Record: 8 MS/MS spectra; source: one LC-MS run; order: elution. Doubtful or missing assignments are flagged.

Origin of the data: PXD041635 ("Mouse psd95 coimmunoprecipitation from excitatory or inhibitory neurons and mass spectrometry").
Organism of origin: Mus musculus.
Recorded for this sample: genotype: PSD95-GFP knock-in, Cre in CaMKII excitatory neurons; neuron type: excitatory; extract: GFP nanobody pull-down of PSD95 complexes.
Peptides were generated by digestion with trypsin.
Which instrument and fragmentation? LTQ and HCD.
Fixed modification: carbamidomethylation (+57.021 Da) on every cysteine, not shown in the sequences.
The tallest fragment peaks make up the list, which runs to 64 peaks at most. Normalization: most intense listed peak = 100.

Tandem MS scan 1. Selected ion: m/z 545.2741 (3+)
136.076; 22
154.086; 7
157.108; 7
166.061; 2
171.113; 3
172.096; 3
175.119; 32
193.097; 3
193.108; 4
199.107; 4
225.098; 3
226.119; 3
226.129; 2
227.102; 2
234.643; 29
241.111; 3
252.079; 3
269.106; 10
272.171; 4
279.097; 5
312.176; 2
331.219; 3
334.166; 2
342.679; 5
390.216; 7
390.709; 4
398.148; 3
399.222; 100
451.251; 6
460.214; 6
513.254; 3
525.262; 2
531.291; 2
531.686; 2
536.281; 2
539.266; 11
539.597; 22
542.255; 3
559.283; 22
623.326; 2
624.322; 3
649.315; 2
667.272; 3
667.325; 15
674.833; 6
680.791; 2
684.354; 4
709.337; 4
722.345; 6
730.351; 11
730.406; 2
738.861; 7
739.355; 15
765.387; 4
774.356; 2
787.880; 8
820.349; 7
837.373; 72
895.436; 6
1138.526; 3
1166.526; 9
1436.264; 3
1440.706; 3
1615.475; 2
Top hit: RESSVYDISEHRR [0.99]
Mass error: +2.2 ppm
Matched intensity: 79%
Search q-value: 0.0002
Measured neutral mass: 1632.800 Da
Fragment ions:
136.076; 22 [immonium Y]
154.086; 7 [?]
157.108; 7 [y1-H2O]
166.061; 2 [?]
171.113; 3 [?]
172.096; 3 [?]
175.119; 32 [y1]
193.097; 3 [?]
193.108; 4 [?]
199.107; 4 [?]
225.098; 3 [?]
226.119; 3 [?]
226.129; 2 [y3-NH3^2]
227.102; 2 [?]
234.643; 29 [y3^2]
241.111; 3 [?]
252.079; 3 [?]
269.106; 10 [?]
272.171; 4 [?]
279.097; 5 [internal-YD]
312.176; 2 [?]
331.219; 3 [y2]
334.166; 2 [y5-NH3^2]
342.679; 5 [y5^2]
390.216; 7 [y6-H2O^2]
390.709; 4 [y6-NH3^2]
398.148; 3 [?]
399.222; 100 [y6^2]
451.251; 6 [y3-NH3]
460.214; 6 [b4]
513.254; 3 [?]
525.262; 2 [?]
531.291; 2 [a5]
531.686; 2 [?]
536.281; 2 [?]
539.266; 11 [precursor-H2O^3]
539.597; 22 [precursor-NH3^3]
542.255; 3 [b5-NH3]
559.283; 22 [b5]
623.326; 2 [?]
624.322; 3 [?]
649.315; 2 [?]
667.272; 3 [?]
667.325; 15 [y5-NH3]
674.833; 6 [y11^2]
680.791; 2 [?]
684.354; 4 [y5]
709.337; 4 [?]
722.345; 6 [b6]
730.351; 11 [b12^2]
730.406; 2 [?]
738.861; 7 [?]
739.355; 15 [y12^2]
765.387; 4 [?]
774.356; 2 [?]
787.880; 8 [?]
820.349; 7 [b7-NH3]
837.373; 72 [b7]
895.436; 6 [y7-NH3]
1138.526; 3 [?]
1166.526; 9 [b10]
1436.264; 3 [?]
1440.706; 3 [?]
1615.475; 2 [?]

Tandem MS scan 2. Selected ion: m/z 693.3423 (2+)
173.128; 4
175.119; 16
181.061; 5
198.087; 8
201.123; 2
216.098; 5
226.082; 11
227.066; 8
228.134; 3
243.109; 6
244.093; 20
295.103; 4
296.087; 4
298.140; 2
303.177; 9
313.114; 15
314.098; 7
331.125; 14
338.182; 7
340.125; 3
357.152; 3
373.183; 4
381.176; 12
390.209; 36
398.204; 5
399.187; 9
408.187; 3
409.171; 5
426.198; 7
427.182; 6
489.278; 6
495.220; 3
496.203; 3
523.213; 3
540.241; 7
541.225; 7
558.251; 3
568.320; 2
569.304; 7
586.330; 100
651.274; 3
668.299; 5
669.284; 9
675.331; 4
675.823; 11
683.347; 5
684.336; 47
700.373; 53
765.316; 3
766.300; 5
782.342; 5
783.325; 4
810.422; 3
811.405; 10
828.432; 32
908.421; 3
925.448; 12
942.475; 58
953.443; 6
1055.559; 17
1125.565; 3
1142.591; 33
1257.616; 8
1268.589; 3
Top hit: QDSLNQNPVSQR [0.99]
Mass error: +0.4 ppm
Matched intensity: 85%
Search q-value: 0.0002
Measured neutral mass: 1384.670 Da
Fragment ions:
173.128; 4 [internal-SL-CO]
175.119; 16 [y1]
181.061; 5 [?]
198.087; 8 [?]
201.123; 2 [internal-SL]
216.098; 5 [a2]
226.082; 11 [b2-H2O]
227.066; 8 [b2-NH3]
228.134; 3 [internal-LN]
243.109; 6 [internal-NQ]
244.093; 20 [b2]
295.103; 4 [?]
296.087; 4 [?]
298.140; 2 [?]
303.177; 9 [y2]
313.114; 15 [b3-H2O]
314.098; 7 [b3-NH3]
331.125; 14 [b3]
338.182; 7 [?]
340.125; 3 [?]
357.152; 3 [internal-NQN]
373.183; 4 [y3-NH3]
381.176; 12 [?]
390.209; 36 [y3]
398.204; 5 [internal-NPVS]
399.187; 9 [?]
408.187; 3 [?]
409.171; 5 [?]
426.198; 7 [b4-H2O]
427.182; 6 [b4-NH3]
489.278; 6 [y4]
495.220; 3 [?]
496.203; 3 [?]
523.213; 3 [?]
540.241; 7 [b5-H2O]
541.225; 7 [b5-NH3]
558.251; 3 [b5]
568.320; 2 [y5-H2O]
569.304; 7 [y5-NH3]
586.330; 100 [y5]
651.274; 3 [?]
668.299; 5 [b6-H2O]
669.284; 9 [b6-NH3]
675.331; 4 [?]
675.823; 11 [?]
683.347; 5 [y6-NH3]
684.336; 47 [precursor-H2O^2]
700.373; 53 [y6]
765.316; 3 [?]
766.300; 5 [?]
782.342; 5 [b7-H2O]
783.325; 4 [b7-NH3]
810.422; 3 [y7-H2O]
811.405; 10 [y7-NH3]
828.432; 32 [y7]
908.421; 3 [?]
925.448; 12 [y8-NH3]
942.475; 58 [y8]
953.443; 6 [?]
1055.559; 17 [y9]
1125.565; 3 [y10-NH3]
1142.591; 33 [y10]
1257.616; 8 [y11]
1268.589; 3 [?]

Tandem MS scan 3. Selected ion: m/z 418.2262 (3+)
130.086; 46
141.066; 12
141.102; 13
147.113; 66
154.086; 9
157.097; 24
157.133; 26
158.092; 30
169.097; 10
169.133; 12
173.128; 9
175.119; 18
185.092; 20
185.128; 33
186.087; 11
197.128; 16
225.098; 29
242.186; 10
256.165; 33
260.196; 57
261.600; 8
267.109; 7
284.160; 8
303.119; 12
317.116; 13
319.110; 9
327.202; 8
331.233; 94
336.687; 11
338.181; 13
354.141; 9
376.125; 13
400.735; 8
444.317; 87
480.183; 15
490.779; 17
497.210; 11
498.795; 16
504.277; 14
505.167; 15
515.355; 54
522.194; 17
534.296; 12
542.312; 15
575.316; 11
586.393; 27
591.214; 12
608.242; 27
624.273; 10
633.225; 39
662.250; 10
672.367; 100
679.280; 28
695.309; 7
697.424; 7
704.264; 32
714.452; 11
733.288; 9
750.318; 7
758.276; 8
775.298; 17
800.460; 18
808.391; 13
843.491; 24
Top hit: NASHEQAAIALK [0.99]
Mass error: -0.3 ppm
Matched intensity: 52%
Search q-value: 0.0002
Measured neutral mass: 1251.657 Da
Fragment ions:
130.086; 46 [y1-NH3]
141.066; 12 [?]
141.102; 13 [?]
147.113; 66 [y1]
154.086; 9 [?]
157.097; 24 [?]
157.133; 26 [internal-AI-CO]
158.092; 30 [a2]
169.097; 10 [?]
169.133; 12 [?]
173.128; 9 [?]
175.119; 18 [?]
185.092; 20 [?]
185.128; 33 [internal-AI]
186.087; 11 [b2]
197.128; 16 [?]
225.098; 29 [internal-SH]
242.186; 10 [y2-H2O]
256.165; 33 [internal-AAI]
260.196; 57 [y2]
261.600; 8 [b5-NH3^2]
267.109; 7 [internal-HE]
284.160; 8 [?]
303.119; 12 [?]
317.116; 13 [?]
319.110; 9 [?]
327.202; 8 [internal-AAIA]
331.233; 94 [y3]
336.687; 11 [?]
338.181; 13 [?]
354.141; 9 [internal-SHE]
376.125; 13 [?]
400.735; 8 [?]
444.317; 87 [y4]
480.183; 15 [?]
490.779; 17 [y9^2]
497.210; 11 [?]
498.795; 16 [?]
504.277; 14 [?]
505.167; 15 [?]
515.355; 54 [y5]
522.194; 17 [b5-NH3]
534.296; 12 [y10^2]
542.312; 15 [?]
575.316; 11 [?]
586.393; 27 [y6]
591.214; 12 [?]
608.242; 27 [?]
624.273; 10 [?]
633.225; 39 [?]
662.250; 10 [?]
672.367; 100 [?]
679.280; 28 [?]
695.309; 7 [?]
697.424; 7 [y7-NH3]
704.264; 32 [?]
714.452; 11 [y7]
733.288; 9 [?]
750.318; 7 [?]
758.276; 8 [?]
775.298; 17 [?]
800.460; 18 [?]
808.391; 13 [?]
843.491; 24 [y8]

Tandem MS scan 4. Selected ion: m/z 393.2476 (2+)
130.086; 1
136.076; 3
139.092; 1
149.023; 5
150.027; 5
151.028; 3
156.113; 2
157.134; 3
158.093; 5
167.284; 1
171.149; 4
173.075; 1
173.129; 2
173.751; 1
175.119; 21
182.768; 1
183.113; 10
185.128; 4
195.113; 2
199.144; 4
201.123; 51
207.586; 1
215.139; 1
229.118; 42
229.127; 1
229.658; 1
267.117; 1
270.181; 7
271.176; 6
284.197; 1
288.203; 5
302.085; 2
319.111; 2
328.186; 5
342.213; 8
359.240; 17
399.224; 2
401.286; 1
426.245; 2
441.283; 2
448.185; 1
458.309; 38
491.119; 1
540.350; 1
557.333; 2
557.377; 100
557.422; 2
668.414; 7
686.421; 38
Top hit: VEVVALR [0.45]; else EVVVALR [0.30]; else other [0.25]
These differ by one swap of neighbours.
Measured neutral mass: 784.481 Da
Fragment ions (best match):
130.086; 1 [?]
136.076; 3 [?]
139.092; 1 [?]
149.023; 5 [?]
150.027; 5 [?]
151.028; 3 [?]
156.113; 2 [?]
157.134; 3 [internal-AL-CO]
158.093; 5 [y1-NH3]
167.284; 1 [?]
171.149; 4 [internal-VV-CO]
173.075; 1 [?]
173.129; 2 [?]
173.751; 1 [?]
175.119; 21 [y1]
182.768; 1 [?]
183.113; 10 [?]
185.128; 4 [internal-AL]
195.113; 2 [?]
199.144; 4 [internal-VV]
201.123; 51 [a2]
207.586; 1 [?]
215.139; 1 [?]
229.118; 42 [b2]
229.127; 1 [?]
229.658; 1 [y4^2]
267.117; 1 [?]
270.181; 7 [internal-VVA]
271.176; 6 [y2-NH3]
284.197; 1 [internal-VAL]
288.203; 5 [y2]
302.085; 2 [?]
319.111; 2 [?]
328.186; 5 [b3]
342.213; 8 [y3-NH3]
359.240; 17 [y3]
399.224; 2 [internal-EVVA]
401.286; 1 [?]
426.245; 2 [?]
441.283; 2 [y4-NH3]
448.185; 1 [?]
458.309; 38 [y4]
491.119; 1 [?]
540.350; 1 [y5-NH3]
557.333; 2 [?]
557.377; 100 [y5]
557.422; 2 [?]
668.414; 7 [y6-H2O]
686.421; 38 [y6]

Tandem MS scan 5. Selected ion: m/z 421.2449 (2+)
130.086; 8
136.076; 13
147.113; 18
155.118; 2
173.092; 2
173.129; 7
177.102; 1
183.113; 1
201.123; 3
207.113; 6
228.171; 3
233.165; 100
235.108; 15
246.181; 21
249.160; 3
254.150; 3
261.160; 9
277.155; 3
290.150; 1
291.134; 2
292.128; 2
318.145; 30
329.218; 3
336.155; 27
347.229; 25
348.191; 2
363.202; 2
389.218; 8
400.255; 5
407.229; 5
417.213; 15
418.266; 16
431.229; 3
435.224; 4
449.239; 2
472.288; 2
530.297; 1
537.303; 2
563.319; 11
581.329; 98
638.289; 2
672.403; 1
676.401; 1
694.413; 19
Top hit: FIYATVK [0.99]
Mass error: +0.8 ppm
Matched intensity: 88%
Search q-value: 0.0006
Measured neutral mass: 840.475 Da
Fragment ions:
130.086; 8 [y1-NH3]
136.076; 13 [immonium Y]
147.113; 18 [y1]
155.118; 2 [?]
173.092; 2 [internal-AT]
173.129; 7 [?]
177.102; 1 [?]
183.113; 1 [?]
201.123; 3 [y4-NH3^2]
207.113; 6 [internal-YA-CO]
228.171; 3 [y2-H2O]
233.165; 100 [a2]
235.108; 15 [internal-YA]
246.181; 21 [y2]
249.160; 3 [internal-IY-CO]
254.150; 3 [?]
261.160; 9 [b2]
277.155; 3 [internal-IY]
290.150; 1 [?]
291.134; 2 [?]
292.128; 2 [?]
318.145; 30 [internal-YAT-H2O]
329.218; 3 [y3-H2O]
336.155; 27 [internal-YAT]
347.229; 25 [y3]
348.191; 2 [internal-IYA]
363.202; 2 [?]
389.218; 8 [?]
400.255; 5 [y4-H2O]
407.229; 5 [?]
417.213; 15 [?]
418.266; 16 [y4]
431.229; 3 [?]
435.224; 4 [internal-YATV]
449.239; 2 [internal-IYAT]
472.288; 2 [?]
530.297; 1 [?]
537.303; 2 [?]
563.319; 11 [y5-H2O]
581.329; 98 [y5]
638.289; 2 [?]
672.403; 1 [?]
676.401; 1 [y6-H2O]
694.413; 19 [y6]

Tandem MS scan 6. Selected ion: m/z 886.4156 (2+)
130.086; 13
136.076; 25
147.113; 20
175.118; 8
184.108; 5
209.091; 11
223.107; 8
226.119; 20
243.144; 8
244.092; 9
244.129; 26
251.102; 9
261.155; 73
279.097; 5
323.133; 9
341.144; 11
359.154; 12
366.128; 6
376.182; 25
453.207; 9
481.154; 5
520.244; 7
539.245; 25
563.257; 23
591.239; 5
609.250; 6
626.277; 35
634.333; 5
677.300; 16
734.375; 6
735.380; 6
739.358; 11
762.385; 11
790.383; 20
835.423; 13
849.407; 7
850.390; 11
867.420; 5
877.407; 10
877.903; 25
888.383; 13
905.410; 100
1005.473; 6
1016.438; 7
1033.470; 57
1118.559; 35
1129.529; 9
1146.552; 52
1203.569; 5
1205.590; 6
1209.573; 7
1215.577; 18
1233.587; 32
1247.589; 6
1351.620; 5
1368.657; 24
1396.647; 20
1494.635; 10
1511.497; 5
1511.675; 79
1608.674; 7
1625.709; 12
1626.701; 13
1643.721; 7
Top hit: RNYENLDQLSYDNK [0.99]
Mass error: -0.4 ppm
Matched intensity: 87%
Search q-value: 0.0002
Measured neutral mass: 1770.817 Da
Fragment ions:
130.086; 13 [y1-NH3]
136.076; 25 [immonium Y]
147.113; 20 [y1]
175.118; 8 [?]
184.108; 5 [?]
209.091; 11 [?]
223.107; 8 [internal-SY-CO]
226.119; 20 [?]
243.144; 8 [y2-H2O]
244.092; 9 [internal-EN]
244.129; 26 [y2-NH3]
251.102; 9 [internal-SY]
261.155; 73 [y2]
279.097; 5 [internal-YD]
323.133; 9 [?]
341.144; 11 [?]
359.154; 12 [y3-NH3]
366.128; 6 [internal-SYD]
376.182; 25 [y3]
453.207; 9 [b7^2]
481.154; 5 [?]
520.244; 7 [internal-YENL]
539.245; 25 [y4]
563.257; 23 [b4]
591.239; 5 [?]
609.250; 6 [y5-NH3]
626.277; 35 [y5]
634.333; 5 [?]
677.300; 16 [b5]
734.375; 6 [?]
735.380; 6 [?]
739.358; 11 [y6]
762.385; 11 [a6]
790.383; 20 [b6]
835.423; 13 [?]
849.407; 7 [y7-H2O]
850.390; 11 [y7-NH3]
867.420; 5 [y7]
877.407; 10 [precursor-H2O^2]
877.903; 25 [precursor-NH3^2]
888.383; 13 [b7-NH3]
905.410; 100 [b7]
1005.473; 6 [a8]
1016.438; 7 [b8-NH3]
1033.470; 57 [b8]
1118.559; 35 [a9]
1129.529; 9 [b9-NH3]
1146.552; 52 [b9]
1203.569; 5 [?]
1205.590; 6 [a10]
1209.573; 7 [y10]
1215.577; 18 [b10-H2O]
1233.587; 32 [b10]
1247.589; 6 [?]
1351.620; 5 [?]
1368.657; 24 [a11]
1396.647; 20 [b11]
1494.635; 10 [b12-NH3]
1511.497; 5 [?]
1511.675; 79 [b12]
1608.674; 7 [?]
1625.709; 12 [b13]
1626.701; 13 [b13 iso1]
1643.721; 7 [?]

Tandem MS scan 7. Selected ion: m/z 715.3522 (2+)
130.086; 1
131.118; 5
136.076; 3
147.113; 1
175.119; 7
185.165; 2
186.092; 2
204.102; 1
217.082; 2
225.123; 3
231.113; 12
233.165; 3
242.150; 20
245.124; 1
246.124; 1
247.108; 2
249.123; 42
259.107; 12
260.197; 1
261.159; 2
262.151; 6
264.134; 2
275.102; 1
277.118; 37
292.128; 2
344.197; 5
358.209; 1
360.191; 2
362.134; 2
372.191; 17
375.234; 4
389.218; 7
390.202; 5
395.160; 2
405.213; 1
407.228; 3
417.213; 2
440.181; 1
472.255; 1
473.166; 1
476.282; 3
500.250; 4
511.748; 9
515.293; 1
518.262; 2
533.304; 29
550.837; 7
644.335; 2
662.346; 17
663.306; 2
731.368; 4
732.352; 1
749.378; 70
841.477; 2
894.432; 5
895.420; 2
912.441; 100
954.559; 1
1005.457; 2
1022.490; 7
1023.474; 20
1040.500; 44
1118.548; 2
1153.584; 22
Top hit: EFLQYSEGTLSR [0.99]
Mass error: +0.9 ppm
Matched intensity: 89%
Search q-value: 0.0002
Measured neutral mass: 1428.690 Da
Fragment ions:
130.086; 1 [?]
131.118; 5 [?]
136.076; 3 [immonium Y]
147.113; 1 [?]
175.119; 7 [y1]
185.165; 2 [?]
186.092; 2 [?]
204.102; 1 [?]
217.082; 2 [internal-SE]
225.123; 3 [?]
231.113; 12 [?]
233.165; 3 [internal-FL-CO]
242.150; 20 [internal-LQ]
245.124; 1 [y2-NH3]
246.124; 1 [?]
247.108; 2 [?]
249.123; 42 [a2]
259.107; 12 [b2-H2O]
260.197; 1 [?]
261.159; 2 [internal-FL]
262.151; 6 [y2]
264.134; 2 [internal-QY-CO]
275.102; 1 [?]
277.118; 37 [b2]
292.128; 2 [internal-QY]
344.197; 5 [?]
358.209; 1 [y3-NH3]
360.191; 2 [?]
362.134; 2 [?]
372.191; 17 [b3-H2O]
375.234; 4 [y3]
389.218; 7 [internal-FLQ]
390.202; 5 [b3]
395.160; 2 [?]
405.213; 1 [internal-LQY]
407.228; 3 [?]
417.213; 2 [?]
440.181; 1 [?]
472.255; 1 [?]
473.166; 1 [?]
476.282; 3 [y4]
500.250; 4 [b4-H2O]
511.748; 9 [y9-H2O^2]
515.293; 1 [y5-H2O]
518.262; 2 [b4]
533.304; 29 [y5]
550.837; 7 [?]
644.335; 2 [y6-H2O]
662.346; 17 [y6]
663.306; 2 [?]
731.368; 4 [y7-H2O]
732.352; 1 [y7-NH3]
749.378; 70 [y7]
841.477; 2 [?]
894.432; 5 [y8-H2O]
895.420; 2 [y8-NH3]
912.441; 100 [y8]
954.559; 1 [?]
1005.457; 2 [?]
1022.490; 7 [y9-H2O]
1023.474; 20 [y9-NH3]
1040.500; 44 [y9]
1118.548; 2 [?]
1153.584; 22 [y10]

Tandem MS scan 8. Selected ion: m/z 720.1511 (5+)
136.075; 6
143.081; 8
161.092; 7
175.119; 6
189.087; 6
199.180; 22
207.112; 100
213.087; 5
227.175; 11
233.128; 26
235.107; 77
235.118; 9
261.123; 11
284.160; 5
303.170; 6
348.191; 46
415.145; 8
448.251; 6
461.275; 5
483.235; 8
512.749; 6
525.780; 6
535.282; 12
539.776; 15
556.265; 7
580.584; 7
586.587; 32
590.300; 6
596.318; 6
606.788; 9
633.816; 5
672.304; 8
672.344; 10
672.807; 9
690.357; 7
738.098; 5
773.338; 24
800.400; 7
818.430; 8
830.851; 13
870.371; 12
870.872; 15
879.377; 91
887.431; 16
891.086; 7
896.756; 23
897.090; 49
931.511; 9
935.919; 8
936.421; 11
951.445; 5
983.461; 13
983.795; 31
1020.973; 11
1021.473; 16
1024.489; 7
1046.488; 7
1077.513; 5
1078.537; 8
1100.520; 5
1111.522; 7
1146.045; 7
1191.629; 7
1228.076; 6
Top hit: SFLLSTPYPHYHLGLLPDSDMTSHSQHSTATR [0.99]
Mass error: +1.0 ppm
Matched intensity: 85%
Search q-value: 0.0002
Measured neutral mass: 3595.719 Da
Fragment ions:
136.075; 6 [immonium Y]
143.081; 8 [?]
161.092; 7 [internal-ST-CO]
175.119; 6 [y1]
189.087; 6 [internal-ST]
199.180; 22 [internal-LL-CO]
207.112; 100 [a2]
213.087; 5 [internal-PD]
227.175; 11 [internal-LL]
233.128; 26 [internal-PY-CO]
235.107; 77 [b2]
235.118; 9 [internal-PH]
261.123; 11 [internal-PY]
284.160; 5 [?]
303.170; 6 [?]
348.191; 46 [b3]
415.145; 8 [internal-PDSD]
448.251; 6 [y4]
461.275; 5 [b4]
483.235; 8 [?]
512.749; 6 [y9^2]
525.780; 6 [?]
535.282; 12 [y5]
539.776; 15 [?]
556.265; 7 [y10^2]
580.584; 7 [?]
586.587; 32 [y16^3]
590.300; 6 [?]
596.318; 6 [?]
606.788; 9 [y11^2]
633.816; 5 [?]
672.304; 8 [y12^2]
672.344; 10 [y6]
672.807; 9 [y12^2 iso1]
690.357; 7 [?]
738.098; 5 [?]
773.338; 24 [y14^2]
800.400; 7 [y7]
818.430; 8 [?]
830.851; 13 [y15^2]
870.371; 12 [y16-H2O^2]
870.872; 15 [y16-NH3^2]
879.377; 91 [y16^2]
887.431; 16 [y8]
891.086; 7 [?]
896.756; 23 [y24^3]
897.090; 49 [y24^3 iso1]
931.511; 9 [?]
935.919; 8 [y17^2]
936.421; 11 [y17^2 iso1]
951.445; 5 [?]
983.461; 13 [y26^3]
983.795; 31 [y26^3 iso1]
1020.973; 11 [y19^2]
1021.473; 16 [y19^2 iso1]
1024.489; 7 [y9]
1046.488; 7 [?]
1077.513; 5 [y20^2]
1078.537; 8 [?]
1100.520; 5 [?]
1111.522; 7 [y10]
1146.045; 7 [y21^2]
1191.629; 7 [?]
1228.076; 6 [?]